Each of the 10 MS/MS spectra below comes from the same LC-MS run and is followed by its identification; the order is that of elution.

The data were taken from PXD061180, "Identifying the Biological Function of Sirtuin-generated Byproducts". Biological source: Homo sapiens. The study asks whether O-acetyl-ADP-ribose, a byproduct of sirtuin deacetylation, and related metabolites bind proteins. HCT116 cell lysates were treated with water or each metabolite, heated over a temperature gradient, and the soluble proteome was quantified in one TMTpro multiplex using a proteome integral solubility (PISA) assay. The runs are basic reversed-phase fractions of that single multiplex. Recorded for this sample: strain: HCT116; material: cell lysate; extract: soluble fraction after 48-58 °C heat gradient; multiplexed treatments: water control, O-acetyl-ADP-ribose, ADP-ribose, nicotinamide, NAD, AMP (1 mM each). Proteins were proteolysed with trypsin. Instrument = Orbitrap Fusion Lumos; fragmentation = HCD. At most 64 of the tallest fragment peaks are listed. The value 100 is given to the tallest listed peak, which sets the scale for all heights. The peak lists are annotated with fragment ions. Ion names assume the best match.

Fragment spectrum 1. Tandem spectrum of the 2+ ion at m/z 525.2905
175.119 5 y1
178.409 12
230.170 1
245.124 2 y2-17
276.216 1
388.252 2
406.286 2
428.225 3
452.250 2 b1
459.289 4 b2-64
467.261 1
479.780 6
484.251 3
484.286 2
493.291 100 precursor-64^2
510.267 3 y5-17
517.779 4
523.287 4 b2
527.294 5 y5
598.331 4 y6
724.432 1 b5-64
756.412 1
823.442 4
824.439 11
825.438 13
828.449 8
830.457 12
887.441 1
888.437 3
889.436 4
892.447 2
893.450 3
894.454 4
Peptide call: (tmtpro)-M(ox)APPASR, probability 0.90

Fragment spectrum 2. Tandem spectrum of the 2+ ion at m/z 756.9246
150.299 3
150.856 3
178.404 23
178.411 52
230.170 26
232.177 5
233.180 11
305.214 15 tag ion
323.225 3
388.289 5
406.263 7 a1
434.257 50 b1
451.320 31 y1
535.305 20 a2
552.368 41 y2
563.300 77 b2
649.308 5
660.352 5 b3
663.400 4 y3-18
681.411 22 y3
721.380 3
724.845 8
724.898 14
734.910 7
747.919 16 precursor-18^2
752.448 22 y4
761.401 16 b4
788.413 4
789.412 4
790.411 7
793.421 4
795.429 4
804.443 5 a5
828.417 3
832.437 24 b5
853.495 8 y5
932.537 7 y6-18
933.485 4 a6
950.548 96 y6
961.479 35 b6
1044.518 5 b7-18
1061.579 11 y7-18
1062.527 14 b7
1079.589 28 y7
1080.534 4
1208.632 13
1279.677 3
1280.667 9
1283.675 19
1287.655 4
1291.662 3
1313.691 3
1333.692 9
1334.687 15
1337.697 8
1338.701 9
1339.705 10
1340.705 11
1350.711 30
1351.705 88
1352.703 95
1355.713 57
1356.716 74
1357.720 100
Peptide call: (tmtpro)-EEPTAETK(tmtpro), probability 0.99

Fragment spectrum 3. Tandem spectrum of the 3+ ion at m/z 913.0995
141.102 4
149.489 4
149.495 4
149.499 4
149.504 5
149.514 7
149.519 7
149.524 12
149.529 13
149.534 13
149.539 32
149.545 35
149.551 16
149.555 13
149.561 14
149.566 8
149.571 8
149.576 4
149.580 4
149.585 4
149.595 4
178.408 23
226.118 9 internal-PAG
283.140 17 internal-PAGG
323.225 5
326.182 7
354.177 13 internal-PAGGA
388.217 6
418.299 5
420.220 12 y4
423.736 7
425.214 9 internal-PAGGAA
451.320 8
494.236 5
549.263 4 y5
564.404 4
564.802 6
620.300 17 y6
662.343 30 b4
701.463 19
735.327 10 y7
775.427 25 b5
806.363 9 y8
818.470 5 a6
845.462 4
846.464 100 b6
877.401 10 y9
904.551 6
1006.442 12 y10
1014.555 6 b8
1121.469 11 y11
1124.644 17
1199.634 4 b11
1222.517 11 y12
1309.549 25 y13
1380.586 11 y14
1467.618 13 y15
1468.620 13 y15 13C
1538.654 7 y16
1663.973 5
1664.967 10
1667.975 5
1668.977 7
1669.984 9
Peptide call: (tmtpro)-NAGDLAPAGGAASASTDEAADAESGTR, probability 0.99

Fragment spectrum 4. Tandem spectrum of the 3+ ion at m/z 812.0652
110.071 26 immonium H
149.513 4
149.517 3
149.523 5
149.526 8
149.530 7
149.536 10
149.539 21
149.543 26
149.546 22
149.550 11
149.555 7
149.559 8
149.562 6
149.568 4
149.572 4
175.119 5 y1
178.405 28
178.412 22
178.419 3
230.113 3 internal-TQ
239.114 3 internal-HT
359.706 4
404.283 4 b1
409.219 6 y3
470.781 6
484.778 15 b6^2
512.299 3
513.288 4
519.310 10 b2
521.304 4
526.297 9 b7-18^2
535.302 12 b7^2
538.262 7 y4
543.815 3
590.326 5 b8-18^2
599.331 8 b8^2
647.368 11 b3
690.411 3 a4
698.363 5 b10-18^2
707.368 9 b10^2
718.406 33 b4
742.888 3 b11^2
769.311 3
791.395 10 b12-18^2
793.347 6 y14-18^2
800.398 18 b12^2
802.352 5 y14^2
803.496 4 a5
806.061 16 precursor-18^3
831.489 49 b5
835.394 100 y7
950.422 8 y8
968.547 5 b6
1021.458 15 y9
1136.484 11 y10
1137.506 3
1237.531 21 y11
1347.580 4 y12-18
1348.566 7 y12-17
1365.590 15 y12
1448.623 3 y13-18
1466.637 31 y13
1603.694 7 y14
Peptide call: (tmtpro)-VDQALHTQTDADPAEEYAR, probability 0.99

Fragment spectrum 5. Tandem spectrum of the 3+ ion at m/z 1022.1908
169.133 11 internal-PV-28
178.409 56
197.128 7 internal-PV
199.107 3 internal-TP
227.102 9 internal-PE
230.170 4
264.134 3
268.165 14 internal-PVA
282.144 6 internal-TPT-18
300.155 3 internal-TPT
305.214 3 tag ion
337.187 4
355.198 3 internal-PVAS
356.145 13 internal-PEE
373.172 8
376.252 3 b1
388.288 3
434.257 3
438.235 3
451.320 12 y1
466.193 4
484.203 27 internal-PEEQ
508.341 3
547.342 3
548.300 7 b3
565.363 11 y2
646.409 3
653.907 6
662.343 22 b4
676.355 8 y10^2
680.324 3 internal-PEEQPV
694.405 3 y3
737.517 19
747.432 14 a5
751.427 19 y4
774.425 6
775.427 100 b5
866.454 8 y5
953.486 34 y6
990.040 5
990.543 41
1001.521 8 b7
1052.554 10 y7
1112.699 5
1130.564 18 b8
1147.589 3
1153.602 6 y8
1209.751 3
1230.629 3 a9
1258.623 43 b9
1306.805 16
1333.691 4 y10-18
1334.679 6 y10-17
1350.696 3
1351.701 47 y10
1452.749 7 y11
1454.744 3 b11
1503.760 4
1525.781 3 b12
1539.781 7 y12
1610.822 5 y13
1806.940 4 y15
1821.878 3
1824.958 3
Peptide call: (tmtpro)-AGDNIPEEQPVASTPTTVSDGENK(tmtpro), probability 0.99

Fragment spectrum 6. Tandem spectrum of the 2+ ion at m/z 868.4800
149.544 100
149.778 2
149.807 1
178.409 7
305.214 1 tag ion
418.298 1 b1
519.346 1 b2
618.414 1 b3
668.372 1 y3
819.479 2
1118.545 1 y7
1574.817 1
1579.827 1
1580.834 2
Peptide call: (tmtpro)-LTVTAYDC(cam)GK(tmtpro), probability 0.90

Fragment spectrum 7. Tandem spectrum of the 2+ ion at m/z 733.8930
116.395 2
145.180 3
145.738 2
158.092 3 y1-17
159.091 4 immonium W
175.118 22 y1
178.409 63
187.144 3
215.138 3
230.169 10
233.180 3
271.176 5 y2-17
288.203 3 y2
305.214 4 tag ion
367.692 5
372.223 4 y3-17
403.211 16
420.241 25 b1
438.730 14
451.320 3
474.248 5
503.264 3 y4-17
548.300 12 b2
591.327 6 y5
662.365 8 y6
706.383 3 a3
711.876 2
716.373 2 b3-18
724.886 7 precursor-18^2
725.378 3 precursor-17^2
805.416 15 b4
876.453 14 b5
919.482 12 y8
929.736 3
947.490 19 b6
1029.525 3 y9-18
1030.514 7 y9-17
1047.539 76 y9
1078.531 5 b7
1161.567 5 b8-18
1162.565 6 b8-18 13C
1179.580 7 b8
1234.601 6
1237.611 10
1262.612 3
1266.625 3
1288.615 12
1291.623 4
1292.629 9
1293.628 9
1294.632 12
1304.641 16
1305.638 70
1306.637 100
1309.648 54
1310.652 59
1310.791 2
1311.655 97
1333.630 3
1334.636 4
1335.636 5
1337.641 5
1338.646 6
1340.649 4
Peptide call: (tmtpro)-DQWAAAMTLR, probability 0.99

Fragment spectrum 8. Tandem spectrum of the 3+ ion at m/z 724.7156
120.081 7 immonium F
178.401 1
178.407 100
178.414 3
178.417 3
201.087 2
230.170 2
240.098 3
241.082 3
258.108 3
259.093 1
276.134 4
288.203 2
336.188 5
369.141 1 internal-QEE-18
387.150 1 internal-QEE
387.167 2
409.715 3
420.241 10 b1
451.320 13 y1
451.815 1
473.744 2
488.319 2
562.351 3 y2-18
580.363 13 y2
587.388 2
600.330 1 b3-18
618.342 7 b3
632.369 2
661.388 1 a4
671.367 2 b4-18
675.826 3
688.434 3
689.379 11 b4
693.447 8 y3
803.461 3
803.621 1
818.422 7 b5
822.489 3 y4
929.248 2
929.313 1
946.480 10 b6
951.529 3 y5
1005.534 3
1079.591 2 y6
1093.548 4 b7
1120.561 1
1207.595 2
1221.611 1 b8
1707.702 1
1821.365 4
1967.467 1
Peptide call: (tmtpro)-DPTAEQFQEELEK(tmtpro), probability 0.99

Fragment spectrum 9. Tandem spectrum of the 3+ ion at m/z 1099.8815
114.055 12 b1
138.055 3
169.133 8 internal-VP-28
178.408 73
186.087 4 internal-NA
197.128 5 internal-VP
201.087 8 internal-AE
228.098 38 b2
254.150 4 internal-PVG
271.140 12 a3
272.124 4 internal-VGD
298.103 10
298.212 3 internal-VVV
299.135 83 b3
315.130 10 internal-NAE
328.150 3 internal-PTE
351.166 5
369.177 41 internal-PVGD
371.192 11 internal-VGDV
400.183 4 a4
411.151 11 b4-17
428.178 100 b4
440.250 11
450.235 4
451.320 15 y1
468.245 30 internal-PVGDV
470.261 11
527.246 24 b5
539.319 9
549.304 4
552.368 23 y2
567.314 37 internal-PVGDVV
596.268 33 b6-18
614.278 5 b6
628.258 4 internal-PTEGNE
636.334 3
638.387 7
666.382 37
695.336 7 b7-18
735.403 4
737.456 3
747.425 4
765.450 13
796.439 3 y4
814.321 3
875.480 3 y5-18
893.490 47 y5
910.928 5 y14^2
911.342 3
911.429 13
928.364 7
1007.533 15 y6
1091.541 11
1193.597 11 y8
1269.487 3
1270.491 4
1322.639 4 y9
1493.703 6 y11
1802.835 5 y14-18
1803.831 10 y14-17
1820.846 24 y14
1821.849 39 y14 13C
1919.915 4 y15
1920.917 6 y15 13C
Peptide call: (ac)-ANAEVSVPVGDVVVVPTEGNEGENPEDTK(tmtpro), probability 0.99

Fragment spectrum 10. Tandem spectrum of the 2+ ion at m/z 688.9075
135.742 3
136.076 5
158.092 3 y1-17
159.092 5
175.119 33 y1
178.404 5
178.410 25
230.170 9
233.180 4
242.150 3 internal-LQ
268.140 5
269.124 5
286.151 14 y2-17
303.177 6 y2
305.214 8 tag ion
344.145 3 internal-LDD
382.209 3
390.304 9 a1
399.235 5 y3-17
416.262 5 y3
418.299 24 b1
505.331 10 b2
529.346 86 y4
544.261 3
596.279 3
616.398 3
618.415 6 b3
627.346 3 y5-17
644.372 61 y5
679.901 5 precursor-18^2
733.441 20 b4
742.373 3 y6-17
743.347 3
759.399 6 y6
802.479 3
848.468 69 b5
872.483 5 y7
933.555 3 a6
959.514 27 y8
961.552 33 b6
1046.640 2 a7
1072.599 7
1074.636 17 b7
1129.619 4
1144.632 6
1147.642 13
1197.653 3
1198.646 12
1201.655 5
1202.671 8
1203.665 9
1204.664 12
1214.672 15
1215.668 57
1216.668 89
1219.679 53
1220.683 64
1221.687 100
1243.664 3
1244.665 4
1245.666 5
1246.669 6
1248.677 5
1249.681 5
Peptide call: (tmtpro)-LSLDDLLQR, probability 0.99